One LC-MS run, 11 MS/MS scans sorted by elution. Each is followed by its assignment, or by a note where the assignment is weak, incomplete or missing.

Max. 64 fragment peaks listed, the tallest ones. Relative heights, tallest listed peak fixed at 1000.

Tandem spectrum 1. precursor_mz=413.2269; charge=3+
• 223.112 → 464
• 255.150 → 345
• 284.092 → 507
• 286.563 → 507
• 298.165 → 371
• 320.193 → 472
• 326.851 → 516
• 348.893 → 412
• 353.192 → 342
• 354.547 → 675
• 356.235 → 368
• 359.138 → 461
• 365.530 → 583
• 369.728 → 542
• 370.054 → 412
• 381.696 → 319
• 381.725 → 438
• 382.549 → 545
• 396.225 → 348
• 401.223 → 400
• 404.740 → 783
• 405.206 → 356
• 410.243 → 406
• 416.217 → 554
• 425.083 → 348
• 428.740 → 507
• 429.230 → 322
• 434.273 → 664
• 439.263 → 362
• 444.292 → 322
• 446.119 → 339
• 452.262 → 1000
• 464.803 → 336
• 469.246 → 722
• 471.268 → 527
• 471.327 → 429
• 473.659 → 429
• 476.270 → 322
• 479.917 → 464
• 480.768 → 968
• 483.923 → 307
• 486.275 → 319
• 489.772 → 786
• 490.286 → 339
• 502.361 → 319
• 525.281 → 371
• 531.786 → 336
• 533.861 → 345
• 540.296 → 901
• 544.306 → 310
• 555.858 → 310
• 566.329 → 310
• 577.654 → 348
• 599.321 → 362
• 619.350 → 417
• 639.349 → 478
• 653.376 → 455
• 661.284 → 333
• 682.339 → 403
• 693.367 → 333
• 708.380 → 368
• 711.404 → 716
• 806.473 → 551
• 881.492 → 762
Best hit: GTTPGKGGQKHLG
Chance of being right: 0.90
Ions assigned: 639.349 y6+; 881.492 y9+; 489.772 y10++; 326.851 y10+++; 540.296 y11++; 599.321 b7+; 525.281 b11++; 531.786 y11-NH3++

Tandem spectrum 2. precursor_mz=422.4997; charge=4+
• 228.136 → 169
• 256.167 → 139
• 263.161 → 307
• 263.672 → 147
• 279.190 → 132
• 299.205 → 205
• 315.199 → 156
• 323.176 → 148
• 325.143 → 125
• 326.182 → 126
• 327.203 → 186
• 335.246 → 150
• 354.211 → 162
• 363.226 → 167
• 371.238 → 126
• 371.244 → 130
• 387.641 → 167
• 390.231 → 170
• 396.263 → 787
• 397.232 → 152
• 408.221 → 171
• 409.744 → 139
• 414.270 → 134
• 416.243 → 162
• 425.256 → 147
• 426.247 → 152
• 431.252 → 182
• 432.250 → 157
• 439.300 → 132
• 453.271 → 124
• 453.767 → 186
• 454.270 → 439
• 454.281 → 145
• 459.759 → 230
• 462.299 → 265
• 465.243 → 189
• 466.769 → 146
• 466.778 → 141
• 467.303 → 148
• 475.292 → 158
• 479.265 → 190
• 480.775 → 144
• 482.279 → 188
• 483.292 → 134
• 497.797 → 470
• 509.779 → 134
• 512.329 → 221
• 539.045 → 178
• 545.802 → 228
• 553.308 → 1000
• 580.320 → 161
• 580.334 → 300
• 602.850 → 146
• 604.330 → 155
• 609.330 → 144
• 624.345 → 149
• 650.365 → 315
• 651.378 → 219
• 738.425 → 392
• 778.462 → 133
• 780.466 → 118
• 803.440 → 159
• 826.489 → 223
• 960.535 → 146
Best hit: APKGAQAPKGAQAPVKAP
Chance of being right: 0.90
Ions assigned: 315.199 y3+; 414.270 y4+; 256.167 y5++; 354.211 b4+; 425.256 b5+; 553.308 b6+; 624.345 b7+; 453.767 b10++; 408.221 b5-NH3+; 416.243 b9-H2O++; 960.535 b11-NH3+; 480.775 b11-NH3++; 580.320 b13-NH3++; 299.205 int. VKA

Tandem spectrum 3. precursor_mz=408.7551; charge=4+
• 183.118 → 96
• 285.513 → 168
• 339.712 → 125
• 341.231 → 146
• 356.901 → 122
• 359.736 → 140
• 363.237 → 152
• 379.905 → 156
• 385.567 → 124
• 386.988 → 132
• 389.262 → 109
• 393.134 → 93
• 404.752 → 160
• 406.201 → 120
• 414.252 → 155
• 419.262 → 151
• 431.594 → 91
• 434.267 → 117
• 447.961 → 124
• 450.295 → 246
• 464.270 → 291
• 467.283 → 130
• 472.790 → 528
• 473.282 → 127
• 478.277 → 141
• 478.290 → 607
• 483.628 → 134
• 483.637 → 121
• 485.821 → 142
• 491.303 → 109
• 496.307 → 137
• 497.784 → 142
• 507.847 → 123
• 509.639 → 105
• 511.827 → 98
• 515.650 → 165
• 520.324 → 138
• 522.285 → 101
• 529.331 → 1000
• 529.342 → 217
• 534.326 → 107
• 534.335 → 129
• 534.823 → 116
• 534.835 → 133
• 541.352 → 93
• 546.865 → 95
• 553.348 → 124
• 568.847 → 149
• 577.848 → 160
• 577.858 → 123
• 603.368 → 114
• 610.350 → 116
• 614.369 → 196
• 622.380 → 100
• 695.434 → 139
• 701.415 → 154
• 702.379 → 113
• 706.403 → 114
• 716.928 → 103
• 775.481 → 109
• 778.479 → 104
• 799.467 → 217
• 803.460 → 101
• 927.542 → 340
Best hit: ALRHPIQVSRRLVS
Chance of being right: 0.90
Ions assigned: 472.790 y8++; 529.331 y9++; 577.858 y10++; 341.231 b3+; 478.290 b4+; 927.542 y8-NH3+; 464.270 y8-NH3++; 520.324 y9-H2O++; 568.847 y10-H2O++; 799.467 b7-NH3+; 450.295 a4+

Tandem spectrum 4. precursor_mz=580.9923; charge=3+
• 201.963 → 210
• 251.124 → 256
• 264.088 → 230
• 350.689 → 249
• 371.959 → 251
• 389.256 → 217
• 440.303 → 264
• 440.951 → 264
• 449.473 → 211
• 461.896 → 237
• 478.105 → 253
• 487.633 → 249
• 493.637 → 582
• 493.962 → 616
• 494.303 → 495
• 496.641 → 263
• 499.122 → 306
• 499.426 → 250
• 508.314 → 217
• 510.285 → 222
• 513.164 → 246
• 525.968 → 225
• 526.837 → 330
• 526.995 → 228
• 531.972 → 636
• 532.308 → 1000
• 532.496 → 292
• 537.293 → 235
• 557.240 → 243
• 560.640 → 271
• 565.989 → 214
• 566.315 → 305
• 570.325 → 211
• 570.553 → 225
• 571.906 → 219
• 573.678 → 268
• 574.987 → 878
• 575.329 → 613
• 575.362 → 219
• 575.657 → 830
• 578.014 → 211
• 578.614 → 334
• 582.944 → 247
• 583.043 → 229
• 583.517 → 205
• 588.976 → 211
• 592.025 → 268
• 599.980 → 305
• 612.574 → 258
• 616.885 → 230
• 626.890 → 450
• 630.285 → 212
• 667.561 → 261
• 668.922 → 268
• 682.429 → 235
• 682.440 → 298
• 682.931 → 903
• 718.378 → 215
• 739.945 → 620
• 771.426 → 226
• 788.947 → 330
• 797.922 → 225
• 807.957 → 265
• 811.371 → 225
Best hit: QIRRGVTIKPTIDDE
Chance of being right: 0.90
Ions assigned: 526.837 b9++; 575.362 b10++; 682.429 b12++; 739.945 b13++; 616.885 b11-H2O++; 788.947 b14-NH3++; 574.987 precursor-H2O+++

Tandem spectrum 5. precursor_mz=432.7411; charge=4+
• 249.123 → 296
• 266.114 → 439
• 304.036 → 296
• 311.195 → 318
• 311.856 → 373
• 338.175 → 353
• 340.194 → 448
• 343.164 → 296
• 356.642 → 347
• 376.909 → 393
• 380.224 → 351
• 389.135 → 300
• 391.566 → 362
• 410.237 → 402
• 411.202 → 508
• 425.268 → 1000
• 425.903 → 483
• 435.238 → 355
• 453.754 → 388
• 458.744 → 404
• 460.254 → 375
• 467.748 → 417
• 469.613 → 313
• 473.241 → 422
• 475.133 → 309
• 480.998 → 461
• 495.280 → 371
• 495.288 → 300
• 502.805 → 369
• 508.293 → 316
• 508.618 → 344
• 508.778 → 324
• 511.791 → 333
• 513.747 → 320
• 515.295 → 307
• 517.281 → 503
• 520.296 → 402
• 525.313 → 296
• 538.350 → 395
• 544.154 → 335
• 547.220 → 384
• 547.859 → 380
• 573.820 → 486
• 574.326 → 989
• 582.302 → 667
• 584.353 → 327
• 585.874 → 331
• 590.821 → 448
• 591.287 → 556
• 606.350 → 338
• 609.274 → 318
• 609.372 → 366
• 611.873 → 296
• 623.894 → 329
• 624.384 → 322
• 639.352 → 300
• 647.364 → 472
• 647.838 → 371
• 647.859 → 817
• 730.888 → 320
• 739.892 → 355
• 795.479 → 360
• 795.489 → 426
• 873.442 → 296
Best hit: HLSPFVDHEKIHRL
Chance of being right: 0.90
Ions assigned: 425.268 y3+; 538.350 y4+; 795.479 y6+; 573.820 y9++; 647.364 y10++; 435.238 b4+; 582.302 b5+; 515.295 y8-H2O++; 730.888 y12-NH3++

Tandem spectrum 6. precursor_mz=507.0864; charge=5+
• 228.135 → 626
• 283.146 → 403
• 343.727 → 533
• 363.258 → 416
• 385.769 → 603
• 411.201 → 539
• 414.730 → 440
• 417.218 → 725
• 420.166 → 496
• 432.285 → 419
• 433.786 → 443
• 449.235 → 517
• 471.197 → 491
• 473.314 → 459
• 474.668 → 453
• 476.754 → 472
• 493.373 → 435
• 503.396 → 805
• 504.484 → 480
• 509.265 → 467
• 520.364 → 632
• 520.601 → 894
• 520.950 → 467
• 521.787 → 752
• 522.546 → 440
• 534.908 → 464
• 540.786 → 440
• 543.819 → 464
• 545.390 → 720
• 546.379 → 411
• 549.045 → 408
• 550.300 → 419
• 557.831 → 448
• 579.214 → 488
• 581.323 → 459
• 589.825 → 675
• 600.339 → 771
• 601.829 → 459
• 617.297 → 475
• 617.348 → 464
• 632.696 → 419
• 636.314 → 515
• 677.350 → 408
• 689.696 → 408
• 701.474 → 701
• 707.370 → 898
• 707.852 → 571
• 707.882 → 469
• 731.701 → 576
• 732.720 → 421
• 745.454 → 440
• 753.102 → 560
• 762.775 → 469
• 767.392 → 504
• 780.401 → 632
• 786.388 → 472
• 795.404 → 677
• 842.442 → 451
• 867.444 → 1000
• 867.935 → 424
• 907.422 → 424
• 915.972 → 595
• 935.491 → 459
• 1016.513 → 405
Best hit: PKIKAFLSSPEHVNRPINGNGKQ
Chance of being right: 0.60
Not ruled out: other 0.40
Ions assigned: 617.297 y6+; 780.401 y14++; 520.601 y14+++; 867.444 y16++; 540.786 y10-NH3++; 520.364 b5-H2O+

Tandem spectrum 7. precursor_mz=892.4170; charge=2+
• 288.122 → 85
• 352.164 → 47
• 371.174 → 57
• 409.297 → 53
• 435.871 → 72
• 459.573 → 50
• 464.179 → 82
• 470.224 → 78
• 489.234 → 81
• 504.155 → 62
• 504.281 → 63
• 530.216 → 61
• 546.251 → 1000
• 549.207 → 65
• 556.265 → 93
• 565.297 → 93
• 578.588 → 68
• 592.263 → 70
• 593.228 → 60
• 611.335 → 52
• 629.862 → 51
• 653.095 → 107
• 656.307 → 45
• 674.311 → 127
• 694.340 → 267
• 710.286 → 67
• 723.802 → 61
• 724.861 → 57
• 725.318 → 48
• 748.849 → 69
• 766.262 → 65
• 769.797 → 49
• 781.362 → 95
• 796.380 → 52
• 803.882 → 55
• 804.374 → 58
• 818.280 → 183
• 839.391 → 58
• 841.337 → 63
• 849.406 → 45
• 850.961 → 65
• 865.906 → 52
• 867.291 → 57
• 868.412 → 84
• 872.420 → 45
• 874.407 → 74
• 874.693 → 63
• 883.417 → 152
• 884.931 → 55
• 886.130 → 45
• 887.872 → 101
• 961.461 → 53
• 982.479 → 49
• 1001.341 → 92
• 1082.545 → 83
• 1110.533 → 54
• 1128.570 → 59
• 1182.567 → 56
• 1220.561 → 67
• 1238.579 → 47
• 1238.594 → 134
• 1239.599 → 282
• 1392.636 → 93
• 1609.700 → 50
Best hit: PTTPPAESSIEQPGSQSA
Chance of being right: 0.90
Ions assigned: 546.251 y6+; 674.311 y7+; 565.297 b6+; 694.340 b7+; 868.412 b9+; 1110.533 b11+; 1238.594 b12+; 288.122 y3-NH3+; 656.307 y7-H2O+; 883.417 precursor-H2O++

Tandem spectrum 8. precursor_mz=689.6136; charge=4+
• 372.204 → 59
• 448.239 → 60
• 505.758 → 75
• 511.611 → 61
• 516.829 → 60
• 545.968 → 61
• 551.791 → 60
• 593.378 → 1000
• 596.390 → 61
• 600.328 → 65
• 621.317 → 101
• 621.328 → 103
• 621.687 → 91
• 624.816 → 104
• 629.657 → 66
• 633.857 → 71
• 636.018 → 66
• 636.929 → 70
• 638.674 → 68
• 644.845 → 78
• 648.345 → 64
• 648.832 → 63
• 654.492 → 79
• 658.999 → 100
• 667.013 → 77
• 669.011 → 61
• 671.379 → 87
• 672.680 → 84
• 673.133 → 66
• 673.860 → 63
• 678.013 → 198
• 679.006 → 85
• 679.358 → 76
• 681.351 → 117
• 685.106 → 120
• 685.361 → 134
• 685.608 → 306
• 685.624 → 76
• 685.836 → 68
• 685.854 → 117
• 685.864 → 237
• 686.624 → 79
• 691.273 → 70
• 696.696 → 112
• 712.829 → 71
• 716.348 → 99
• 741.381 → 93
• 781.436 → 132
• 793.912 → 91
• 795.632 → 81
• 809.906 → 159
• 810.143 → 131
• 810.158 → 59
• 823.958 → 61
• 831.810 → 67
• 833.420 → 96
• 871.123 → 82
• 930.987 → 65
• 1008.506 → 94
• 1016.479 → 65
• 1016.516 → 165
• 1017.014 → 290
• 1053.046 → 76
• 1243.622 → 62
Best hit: FENKVPEKQKLFQEDNGMPVHLK
Chance of being right: 0.90
Ions assigned: 593.378 y5+; 781.436 y7+; 448.239 y8++; 505.758 y9++; 671.379 b11++; 930.987 b15++; 658.999 b16+++; 1016.516 b17++; 678.013 b17+++; 685.106 precursor-H2O++++; 685.361 precursor-NH3++++; 685.608 precursor-NH3++++ isotope; 685.854 precursor-NH3++++ 2nd isotope; 1017.014 b17++ isotope

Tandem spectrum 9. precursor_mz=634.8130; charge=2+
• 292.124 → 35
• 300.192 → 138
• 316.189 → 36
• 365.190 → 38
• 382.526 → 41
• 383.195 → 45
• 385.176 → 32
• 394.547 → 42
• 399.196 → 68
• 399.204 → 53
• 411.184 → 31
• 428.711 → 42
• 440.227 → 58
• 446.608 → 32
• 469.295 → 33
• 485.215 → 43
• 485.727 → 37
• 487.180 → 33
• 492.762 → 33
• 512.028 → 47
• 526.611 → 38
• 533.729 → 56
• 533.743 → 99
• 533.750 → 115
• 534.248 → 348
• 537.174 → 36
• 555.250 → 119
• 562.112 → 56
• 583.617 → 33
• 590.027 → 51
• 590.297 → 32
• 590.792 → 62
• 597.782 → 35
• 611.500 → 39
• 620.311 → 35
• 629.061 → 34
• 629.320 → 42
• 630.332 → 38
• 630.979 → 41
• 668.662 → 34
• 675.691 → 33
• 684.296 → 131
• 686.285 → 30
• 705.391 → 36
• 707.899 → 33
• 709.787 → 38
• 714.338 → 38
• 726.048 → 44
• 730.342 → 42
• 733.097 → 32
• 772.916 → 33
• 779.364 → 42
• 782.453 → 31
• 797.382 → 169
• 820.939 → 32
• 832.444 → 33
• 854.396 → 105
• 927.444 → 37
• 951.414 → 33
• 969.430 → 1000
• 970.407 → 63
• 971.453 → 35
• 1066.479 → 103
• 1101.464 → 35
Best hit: RGPEDEIGDPLA
Chance of being right: 0.99
Ions assigned: 300.192 y3+; 440.227 b4+; 555.250 b5+; 684.296 b6+; 797.382 b7+; 399.196 b7++; 854.396 b8+; 969.430 b9+; 485.215 b9++; 1066.479 b10+; 533.743 b10++; 590.297 b11++; 779.364 b7-H2O+; 951.414 b9-H2O+; 383.195 int. IGDP

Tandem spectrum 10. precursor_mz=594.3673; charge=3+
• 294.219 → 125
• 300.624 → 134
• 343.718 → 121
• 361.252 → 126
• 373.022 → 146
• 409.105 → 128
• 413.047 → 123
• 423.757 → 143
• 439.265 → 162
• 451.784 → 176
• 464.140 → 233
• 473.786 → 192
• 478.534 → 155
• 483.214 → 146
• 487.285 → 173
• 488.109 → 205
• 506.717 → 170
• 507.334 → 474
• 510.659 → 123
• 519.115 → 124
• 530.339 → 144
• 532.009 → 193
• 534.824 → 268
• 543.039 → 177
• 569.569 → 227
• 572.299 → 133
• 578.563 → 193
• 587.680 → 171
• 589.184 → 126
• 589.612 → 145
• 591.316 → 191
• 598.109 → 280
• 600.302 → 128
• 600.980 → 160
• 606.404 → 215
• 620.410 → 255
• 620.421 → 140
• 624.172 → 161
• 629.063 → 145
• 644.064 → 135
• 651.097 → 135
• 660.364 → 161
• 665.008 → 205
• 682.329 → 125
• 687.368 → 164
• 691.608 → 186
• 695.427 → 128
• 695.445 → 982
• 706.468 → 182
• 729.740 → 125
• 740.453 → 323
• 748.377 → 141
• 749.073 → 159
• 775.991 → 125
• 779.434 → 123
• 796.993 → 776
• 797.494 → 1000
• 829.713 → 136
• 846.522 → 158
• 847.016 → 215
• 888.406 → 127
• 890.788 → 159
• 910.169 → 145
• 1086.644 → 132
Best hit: KGKGTTITSVLPKPALVA
Chance of being right: 0.90
Ions assigned: 695.445 y7+; 343.718 b7++; 487.285 b10++; 1086.644 b11+; 740.453 b15++; 796.993 b16++; 846.522 b17++; 534.824 b11-H2O++; 797.494 b16++ isotope; 847.016 b17++ isotope

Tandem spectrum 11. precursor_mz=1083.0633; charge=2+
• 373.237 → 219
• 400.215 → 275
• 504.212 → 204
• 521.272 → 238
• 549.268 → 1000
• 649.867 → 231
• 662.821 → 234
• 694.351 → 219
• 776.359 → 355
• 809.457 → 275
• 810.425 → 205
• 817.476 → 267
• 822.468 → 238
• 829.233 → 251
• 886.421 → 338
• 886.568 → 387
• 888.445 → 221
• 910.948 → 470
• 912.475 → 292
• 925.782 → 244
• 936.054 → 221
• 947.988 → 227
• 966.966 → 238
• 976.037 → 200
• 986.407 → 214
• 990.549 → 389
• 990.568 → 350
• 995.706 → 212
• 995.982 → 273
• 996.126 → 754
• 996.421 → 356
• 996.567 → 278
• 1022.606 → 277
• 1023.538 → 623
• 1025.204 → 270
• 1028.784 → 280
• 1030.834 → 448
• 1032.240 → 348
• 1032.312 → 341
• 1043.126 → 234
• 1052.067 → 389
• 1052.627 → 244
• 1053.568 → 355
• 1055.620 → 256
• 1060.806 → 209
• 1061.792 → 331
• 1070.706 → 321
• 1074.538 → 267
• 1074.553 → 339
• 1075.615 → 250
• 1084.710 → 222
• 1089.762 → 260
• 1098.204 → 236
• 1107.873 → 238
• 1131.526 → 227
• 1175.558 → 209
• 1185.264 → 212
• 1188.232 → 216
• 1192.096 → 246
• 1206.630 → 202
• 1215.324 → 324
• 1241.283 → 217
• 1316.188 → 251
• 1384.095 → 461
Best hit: TGLGGYPEALTDPAYKGQILT
Chance of being right: 0.90
Ions assigned: 822.468 y7+; 990.568 y9+; 1206.630 y11+; 549.268 b6+; 1175.558 b12+; 1023.538 b20++; 521.272 a6+; 1074.553 precursor-NH3++

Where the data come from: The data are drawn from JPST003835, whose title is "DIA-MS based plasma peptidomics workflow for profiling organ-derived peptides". Sample from Mus musculus. Sample details: material: liver; extract: endogenous peptide extract. Was there a digestion step? No, the peptides were measured without protease treatment. Run on timsTOF HT.